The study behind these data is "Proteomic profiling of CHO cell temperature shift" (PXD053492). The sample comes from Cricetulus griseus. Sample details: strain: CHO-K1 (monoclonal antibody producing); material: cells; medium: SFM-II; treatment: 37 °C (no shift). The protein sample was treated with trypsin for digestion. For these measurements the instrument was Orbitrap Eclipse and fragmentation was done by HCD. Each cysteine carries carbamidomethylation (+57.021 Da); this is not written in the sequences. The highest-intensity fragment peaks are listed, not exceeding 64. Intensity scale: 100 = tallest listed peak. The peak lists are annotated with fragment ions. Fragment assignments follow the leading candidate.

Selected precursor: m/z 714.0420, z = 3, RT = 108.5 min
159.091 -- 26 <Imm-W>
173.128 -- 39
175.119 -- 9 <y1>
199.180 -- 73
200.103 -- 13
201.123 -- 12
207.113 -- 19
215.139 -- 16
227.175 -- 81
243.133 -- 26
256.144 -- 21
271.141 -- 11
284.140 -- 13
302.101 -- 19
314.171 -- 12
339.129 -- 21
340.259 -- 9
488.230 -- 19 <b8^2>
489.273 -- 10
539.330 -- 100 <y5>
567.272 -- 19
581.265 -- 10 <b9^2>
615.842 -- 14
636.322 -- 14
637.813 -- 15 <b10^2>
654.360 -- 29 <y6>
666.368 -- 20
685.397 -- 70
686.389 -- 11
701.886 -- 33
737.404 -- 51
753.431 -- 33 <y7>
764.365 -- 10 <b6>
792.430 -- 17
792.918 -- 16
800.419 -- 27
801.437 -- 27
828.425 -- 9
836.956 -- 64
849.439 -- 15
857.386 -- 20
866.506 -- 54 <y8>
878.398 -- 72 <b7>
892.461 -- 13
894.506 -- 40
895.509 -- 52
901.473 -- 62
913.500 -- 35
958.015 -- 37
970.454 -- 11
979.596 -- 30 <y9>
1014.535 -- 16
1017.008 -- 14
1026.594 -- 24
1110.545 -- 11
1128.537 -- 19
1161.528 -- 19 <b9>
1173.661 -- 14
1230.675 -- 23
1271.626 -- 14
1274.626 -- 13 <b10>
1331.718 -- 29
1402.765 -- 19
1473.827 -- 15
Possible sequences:
1. TRYEDVNPWLLVDPVAPR | confident
Modifications: none
Elemental formula: C98H150N26O28
Monoisotopic mass: 2139.1113 Da
Precursor mass error: -3.3 ppm
Explained intensity: 26%
Bond coverage: 9 of 17
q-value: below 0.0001
Order not fixed by the main ion series: T1-V6, P14-P17
Probable second peptide in the scan: LLLEAQAATGFLLDPVKGER (3+, m/z 714.41): b2 at 227.175 | b3 at 340.259 | y6 at 685.397 | y9 at 1026.594 | y10 at 1173.661 | y13 at 1402.765